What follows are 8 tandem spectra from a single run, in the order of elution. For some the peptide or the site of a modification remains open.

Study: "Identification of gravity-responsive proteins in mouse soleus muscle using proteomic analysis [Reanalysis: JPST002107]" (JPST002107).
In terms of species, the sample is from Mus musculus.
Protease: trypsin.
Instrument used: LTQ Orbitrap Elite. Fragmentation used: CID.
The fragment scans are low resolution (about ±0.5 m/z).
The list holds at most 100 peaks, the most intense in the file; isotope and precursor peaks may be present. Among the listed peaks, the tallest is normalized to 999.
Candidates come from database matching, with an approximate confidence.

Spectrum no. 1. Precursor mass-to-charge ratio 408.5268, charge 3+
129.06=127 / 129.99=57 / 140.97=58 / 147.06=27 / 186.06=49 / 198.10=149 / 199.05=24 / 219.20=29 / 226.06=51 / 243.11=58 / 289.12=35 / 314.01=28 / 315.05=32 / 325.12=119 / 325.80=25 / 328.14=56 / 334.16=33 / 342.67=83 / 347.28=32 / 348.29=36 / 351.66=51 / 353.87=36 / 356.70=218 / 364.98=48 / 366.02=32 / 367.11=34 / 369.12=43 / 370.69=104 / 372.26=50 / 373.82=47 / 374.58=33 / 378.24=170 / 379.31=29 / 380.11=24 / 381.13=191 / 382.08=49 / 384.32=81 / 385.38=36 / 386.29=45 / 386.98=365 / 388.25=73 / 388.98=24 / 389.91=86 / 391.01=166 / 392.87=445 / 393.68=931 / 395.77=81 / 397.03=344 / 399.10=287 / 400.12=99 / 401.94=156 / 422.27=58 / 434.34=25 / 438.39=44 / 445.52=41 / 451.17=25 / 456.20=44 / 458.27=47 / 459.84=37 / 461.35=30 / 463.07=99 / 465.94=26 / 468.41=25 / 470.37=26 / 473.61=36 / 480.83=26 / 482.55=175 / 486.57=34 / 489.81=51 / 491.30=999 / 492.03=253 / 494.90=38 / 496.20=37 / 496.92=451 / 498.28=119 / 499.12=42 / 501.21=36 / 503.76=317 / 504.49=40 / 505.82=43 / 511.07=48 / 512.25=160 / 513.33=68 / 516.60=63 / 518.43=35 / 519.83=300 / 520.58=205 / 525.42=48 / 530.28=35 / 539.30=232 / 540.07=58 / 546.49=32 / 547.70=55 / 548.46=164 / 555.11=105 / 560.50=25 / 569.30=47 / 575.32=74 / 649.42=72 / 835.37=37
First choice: GKGGSM(cam)HMYAK
P(correct): 45%
Close rivals: (cam)-GKGGSMHMYAK (prob. 10%); GK(cam)GGSMHMYAK (prob. 5%)
These differ only in where the modification sits.
Identified fragments, assuming the first:
491.30,y8 2+
386.98,b5
503.76,b9 2+
519.83,y9 2+
539.30,b10 2+
356.70,b7 2+
381.13,y3
512.25,y4
129.06,y1-H2O
325.12,y5 2+
463.07,y7 2+
513.33,y4 isotope
243.11,b3
186.06,b2
382.08,y3 isotope
147.06,y1

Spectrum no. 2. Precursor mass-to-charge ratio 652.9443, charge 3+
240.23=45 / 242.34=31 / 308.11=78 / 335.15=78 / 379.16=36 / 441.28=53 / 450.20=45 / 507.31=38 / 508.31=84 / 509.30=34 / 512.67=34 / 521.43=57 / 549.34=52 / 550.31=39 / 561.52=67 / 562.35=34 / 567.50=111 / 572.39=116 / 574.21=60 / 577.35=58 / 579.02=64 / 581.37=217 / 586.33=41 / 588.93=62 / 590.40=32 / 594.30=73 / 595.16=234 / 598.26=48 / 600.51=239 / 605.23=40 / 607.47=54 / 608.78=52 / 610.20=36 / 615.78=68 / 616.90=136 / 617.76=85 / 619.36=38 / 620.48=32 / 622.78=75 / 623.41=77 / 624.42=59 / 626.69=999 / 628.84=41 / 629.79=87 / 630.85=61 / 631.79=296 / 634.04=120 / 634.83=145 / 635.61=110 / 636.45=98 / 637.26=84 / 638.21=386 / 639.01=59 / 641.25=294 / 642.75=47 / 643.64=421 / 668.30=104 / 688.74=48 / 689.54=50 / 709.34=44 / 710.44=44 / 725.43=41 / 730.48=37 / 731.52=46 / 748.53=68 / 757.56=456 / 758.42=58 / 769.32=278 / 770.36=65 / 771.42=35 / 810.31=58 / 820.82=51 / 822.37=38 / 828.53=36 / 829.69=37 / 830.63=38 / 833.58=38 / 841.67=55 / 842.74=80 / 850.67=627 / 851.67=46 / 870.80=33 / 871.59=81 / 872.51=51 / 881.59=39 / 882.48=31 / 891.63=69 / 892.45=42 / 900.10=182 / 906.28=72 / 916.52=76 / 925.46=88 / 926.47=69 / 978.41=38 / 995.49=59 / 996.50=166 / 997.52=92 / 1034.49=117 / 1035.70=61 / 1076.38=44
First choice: GTVWHKD(cam)C(cam)FTC(cam)SNC(cam)K
P(correct): 40%
Close rivals: GTVWHK(cam)DC(cam)FTC(cam)SNC(cam)K (prob. 30%)
These differ only in where the modification sits.
Identified fragments, assuming the first:
850.67,y12 2+
757.56,y11 2+
769.32,y6
600.51,y13 3+
595.16,b9 2+
581.37,b5
900.10,y13 2+
634.04,y14 3+
567.50,y12 3+
668.30,y5
508.31,y4
916.52,y7
770.36,y6 isotope
1076.38,y8
709.34,b6
881.59,b7
509.30,y4 isotope

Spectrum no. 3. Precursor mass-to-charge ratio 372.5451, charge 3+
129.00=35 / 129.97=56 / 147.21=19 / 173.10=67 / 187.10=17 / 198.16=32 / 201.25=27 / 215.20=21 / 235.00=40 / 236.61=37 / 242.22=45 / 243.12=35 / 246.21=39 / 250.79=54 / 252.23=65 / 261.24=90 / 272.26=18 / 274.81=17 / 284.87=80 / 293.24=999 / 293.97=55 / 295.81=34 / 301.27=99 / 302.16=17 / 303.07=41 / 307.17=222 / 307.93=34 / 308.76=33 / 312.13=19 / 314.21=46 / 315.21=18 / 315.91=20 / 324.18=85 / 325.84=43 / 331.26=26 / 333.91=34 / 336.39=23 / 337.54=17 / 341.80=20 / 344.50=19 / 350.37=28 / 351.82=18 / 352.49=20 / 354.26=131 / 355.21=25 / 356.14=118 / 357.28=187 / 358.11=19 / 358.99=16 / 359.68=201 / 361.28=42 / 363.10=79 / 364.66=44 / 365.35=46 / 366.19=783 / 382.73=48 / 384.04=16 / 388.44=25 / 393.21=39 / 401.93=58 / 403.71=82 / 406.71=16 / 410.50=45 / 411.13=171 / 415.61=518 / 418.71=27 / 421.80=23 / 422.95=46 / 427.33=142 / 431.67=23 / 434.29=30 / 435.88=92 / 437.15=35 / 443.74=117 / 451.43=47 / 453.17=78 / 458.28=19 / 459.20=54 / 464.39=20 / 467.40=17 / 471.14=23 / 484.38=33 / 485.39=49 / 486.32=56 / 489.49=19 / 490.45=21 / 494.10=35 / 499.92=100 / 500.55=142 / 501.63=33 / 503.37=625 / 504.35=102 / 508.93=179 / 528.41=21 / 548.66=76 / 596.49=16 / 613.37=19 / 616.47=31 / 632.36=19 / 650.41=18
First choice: unknown

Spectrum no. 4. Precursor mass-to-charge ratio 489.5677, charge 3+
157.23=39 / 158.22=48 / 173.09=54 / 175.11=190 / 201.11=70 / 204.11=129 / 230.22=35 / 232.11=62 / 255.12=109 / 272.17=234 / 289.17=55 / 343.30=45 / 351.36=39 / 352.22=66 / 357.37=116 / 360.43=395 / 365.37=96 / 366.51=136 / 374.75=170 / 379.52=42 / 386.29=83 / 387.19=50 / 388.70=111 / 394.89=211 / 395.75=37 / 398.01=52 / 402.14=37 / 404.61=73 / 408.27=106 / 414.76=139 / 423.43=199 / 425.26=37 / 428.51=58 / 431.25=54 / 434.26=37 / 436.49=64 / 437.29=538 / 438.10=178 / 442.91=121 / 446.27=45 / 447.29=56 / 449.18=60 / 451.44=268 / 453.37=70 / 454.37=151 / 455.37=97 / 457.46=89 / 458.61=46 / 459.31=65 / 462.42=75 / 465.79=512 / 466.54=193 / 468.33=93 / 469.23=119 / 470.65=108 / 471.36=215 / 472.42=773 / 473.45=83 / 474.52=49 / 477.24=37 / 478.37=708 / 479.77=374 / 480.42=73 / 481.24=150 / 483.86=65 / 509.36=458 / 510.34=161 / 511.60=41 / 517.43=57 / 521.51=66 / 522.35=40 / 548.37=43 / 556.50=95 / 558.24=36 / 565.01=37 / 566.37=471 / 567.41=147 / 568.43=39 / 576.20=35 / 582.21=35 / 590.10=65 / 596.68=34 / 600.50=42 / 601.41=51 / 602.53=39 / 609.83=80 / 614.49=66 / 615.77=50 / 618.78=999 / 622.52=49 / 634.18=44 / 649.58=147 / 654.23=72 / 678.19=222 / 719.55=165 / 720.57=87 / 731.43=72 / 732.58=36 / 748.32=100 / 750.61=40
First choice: C(cam)AGC(cam)K(cam)NPITGFGK
P(correct): 90%
Calculated monoisotopic mass: 1465.6806 Da | Precursor error: +0.5 ppm | Intensity explained: 27%
Identified fragments:
618.78,y11 2+
509.36,y5
360.43,y7 2+
479.77,b8 2+
423.43,b7 2+
374.75,b6 2+
719.55,y7
510.34,y5 isotope
204.11,y2 or a2
408.27,y4
748.32,b6
720.57,y7 isotope
232.11,b2
449.18,b4
289.17,b3
634.18,b5

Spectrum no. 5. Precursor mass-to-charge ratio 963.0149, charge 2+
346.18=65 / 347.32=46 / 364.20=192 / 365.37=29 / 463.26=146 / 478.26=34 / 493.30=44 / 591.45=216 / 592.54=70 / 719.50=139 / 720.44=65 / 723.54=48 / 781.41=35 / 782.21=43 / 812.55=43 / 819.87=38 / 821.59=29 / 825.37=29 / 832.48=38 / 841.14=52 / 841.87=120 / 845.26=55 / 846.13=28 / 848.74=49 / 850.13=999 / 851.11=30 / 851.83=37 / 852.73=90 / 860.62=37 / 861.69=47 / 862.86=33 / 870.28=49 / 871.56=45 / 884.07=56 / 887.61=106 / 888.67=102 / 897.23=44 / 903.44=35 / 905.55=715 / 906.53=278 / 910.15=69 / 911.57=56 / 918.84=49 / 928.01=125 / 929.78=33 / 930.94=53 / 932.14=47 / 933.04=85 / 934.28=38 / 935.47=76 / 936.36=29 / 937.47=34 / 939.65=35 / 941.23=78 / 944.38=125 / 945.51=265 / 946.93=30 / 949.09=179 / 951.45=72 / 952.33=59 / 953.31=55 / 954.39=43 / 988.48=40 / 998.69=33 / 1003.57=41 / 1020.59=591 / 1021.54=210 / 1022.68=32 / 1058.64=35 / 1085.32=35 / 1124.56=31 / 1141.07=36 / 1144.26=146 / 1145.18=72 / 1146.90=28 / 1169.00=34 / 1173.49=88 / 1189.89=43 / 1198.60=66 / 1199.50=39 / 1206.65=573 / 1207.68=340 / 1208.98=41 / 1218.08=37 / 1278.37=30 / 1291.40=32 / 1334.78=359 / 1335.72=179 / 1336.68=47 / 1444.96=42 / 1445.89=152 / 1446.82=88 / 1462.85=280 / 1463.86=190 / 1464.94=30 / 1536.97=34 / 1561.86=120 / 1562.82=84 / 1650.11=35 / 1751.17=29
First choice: LIHVQKWN(deam)GQETTLTR
P(correct): 50%
Close rivals: LIHVQKWNGQ(deam)ETTLTR (prob. 35%)
These differ only in where the modification sits.
Protein: Fatty acid-binding protein, heart (Fabp3, P11404)
Identified fragments, assuming the first:
850.13,y14 2+
905.55,y8
1020.59,y9
1206.65,y10
1334.78,y11
1207.68,y10 isotope
1462.85,y12
906.53,y8 isotope
591.45,y5 or b5
1021.54,y9 isotope
364.20,b3
1463.86,y12 isotope
1335.72,y11 isotope
463.26,b4
719.50,b6
1561.86,y13
887.61,b7-H2O
1562.82,y13 isotope
720.44,y6
1536.97,b13
365.37,b3 isotope

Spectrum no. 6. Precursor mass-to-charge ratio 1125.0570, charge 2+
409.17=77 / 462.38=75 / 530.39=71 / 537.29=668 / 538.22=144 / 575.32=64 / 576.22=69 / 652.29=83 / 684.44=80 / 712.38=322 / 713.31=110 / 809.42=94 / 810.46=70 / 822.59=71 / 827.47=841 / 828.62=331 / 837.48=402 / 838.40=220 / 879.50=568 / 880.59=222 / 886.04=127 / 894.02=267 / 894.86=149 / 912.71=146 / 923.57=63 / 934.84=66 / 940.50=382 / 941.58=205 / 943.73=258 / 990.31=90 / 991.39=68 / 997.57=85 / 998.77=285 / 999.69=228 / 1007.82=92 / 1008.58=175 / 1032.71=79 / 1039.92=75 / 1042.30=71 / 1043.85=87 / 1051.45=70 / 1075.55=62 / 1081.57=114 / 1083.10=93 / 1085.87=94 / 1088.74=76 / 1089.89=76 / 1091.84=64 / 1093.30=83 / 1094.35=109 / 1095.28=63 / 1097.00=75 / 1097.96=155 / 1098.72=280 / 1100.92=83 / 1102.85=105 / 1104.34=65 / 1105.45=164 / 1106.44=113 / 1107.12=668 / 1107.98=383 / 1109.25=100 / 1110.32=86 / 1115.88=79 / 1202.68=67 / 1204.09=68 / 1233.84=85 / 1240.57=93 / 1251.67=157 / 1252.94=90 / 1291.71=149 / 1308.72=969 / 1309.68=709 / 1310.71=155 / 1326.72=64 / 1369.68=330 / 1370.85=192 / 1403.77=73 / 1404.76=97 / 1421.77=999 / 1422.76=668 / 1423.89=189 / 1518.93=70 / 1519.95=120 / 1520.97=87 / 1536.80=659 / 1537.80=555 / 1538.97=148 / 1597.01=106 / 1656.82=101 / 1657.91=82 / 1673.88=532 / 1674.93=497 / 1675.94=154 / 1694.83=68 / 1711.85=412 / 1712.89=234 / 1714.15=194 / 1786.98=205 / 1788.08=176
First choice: FSQVLHDIGENEGGIDKFSR isolated at M+1
P(correct): 99%
Calculated monoisotopic mass: 2247.0920 Da | Intensity explained: 66%
Identified fragments:
1421.77,y13
1308.72,y12
827.47,b7
1309.68,y12 isotope
537.29,y4
1422.76,y13 isotope
1536.80,y14
879.50,y8
1537.80,y14 isotope
1673.88,y15
1674.93,y15 isotope
1711.85,b16
837.48,y15 2+
940.50,b8
828.62,b7 isotope
1369.68,b12
712.38,b6
894.02,y16 2+
943.73,y17 2+
1712.89,b16 isotope
880.59,y8 isotope
941.58,b8 isotope
1786.98,y16
1370.85,b12 isotope
1788.08,y16 isotope
1008.58,y9
1251.67,y11
538.22,y4 isotope
713.31,b6 isotope
1656.82,y15-NH3
1404.76,y13-NH3
809.42,b7-H2O
1240.57,b11
1007.82,y18 2+
997.57,b9
652.29,y5
1657.91,y15-NH3 isotope
684.44,a6
409.17,y3
462.38,b4
1403.77,y13-H2O
822.59,y7
1694.83,b16-NH3
575.32,b5
923.57,b8-NH3

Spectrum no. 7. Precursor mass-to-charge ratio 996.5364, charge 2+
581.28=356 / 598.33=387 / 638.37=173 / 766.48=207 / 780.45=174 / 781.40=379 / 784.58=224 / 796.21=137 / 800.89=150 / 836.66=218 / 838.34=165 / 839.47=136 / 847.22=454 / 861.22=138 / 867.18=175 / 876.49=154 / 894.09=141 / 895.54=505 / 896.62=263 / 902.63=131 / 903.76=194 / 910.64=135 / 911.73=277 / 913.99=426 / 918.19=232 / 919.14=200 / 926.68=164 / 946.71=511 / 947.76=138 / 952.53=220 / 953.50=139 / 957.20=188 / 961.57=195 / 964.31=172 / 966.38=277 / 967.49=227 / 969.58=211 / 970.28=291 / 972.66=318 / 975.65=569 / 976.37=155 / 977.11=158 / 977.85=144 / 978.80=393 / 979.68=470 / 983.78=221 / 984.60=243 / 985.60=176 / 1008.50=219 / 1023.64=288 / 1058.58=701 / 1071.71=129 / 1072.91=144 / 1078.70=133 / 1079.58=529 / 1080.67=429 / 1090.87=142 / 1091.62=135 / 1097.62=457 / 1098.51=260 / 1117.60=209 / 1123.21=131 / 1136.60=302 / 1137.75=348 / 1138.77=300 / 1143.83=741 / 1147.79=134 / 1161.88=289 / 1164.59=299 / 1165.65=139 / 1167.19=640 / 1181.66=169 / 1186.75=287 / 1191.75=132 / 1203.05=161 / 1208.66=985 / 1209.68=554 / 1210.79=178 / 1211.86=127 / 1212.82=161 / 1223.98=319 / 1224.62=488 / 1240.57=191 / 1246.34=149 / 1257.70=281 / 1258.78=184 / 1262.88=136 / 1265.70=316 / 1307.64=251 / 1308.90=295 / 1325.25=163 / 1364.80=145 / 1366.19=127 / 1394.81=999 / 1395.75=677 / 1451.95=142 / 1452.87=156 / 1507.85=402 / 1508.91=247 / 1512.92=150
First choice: no confident match

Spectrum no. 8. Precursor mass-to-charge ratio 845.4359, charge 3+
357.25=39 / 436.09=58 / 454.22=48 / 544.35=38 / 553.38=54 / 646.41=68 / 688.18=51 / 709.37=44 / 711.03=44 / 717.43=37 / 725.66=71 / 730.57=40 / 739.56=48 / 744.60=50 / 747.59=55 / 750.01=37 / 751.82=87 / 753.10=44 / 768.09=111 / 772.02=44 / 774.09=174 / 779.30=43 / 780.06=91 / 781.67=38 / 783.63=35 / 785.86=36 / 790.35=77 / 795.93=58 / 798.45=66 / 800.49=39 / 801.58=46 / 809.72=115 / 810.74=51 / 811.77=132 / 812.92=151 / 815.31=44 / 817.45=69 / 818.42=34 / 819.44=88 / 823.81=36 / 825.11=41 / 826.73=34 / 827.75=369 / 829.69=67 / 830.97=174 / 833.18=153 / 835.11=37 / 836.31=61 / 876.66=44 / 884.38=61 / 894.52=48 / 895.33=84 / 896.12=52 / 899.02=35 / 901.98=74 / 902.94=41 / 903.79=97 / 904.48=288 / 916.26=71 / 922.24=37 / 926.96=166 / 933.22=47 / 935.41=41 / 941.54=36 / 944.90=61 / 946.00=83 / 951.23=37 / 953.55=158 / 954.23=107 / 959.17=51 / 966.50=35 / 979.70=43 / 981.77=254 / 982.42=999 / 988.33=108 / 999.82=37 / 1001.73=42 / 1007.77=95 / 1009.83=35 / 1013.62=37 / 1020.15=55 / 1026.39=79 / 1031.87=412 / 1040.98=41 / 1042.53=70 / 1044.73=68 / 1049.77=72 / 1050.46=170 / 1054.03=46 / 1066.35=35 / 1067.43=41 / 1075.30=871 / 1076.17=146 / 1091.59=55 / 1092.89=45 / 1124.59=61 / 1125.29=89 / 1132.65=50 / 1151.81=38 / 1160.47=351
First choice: LTAVSVGVQGSGWGWLGFNKEQGR isolated at M+1
P(correct): 70%
Close rivals: LTAVSVGVQGSGWGWLGFN(deam)KEQGR (prob. 5%); LTAVSVGVQ(deam)GSGWGWLGFNKEQGR (prob. 5%)
Protein: Superoxide dismutase [Mn], mitochondrial (Sod2, P09671)
Identified fragments, assuming the first:
982.42,y18 2+
1075.30,y20 2+
1031.87,y19 2+
1160.47,y22 2+
774.09,y22 3+
830.97,y15-H2O 2+
953.55,y17 2+
811.77,y14 2+
768.09,y13 2+
903.79,y16 2+
819.44,b17-H2O 2+
935.41,y8